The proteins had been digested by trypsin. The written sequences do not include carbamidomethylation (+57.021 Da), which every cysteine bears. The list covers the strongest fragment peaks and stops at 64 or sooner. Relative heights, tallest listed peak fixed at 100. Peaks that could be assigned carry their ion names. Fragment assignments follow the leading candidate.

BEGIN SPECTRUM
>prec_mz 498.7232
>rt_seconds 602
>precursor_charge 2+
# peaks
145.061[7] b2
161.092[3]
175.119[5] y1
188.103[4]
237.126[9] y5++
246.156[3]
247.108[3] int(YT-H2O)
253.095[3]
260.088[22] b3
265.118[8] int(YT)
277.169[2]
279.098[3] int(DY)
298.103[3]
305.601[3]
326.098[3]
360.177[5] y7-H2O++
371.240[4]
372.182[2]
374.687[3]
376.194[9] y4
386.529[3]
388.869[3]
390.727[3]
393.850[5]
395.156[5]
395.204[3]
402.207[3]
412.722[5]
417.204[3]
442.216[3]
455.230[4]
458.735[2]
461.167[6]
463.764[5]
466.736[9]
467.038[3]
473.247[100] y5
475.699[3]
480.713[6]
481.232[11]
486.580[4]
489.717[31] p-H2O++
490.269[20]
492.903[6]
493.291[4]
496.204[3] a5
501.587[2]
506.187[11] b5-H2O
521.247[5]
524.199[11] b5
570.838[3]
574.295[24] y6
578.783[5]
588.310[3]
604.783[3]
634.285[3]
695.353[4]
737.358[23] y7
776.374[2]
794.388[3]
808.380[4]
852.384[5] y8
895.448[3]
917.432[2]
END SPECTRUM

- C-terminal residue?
  R, that is, arginine.

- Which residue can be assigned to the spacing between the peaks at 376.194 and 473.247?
  Gap of 97.053 observed, consistent with residue mass 97.053 for proline (P).

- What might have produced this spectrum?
  * SGDYTPSGGR: 0.99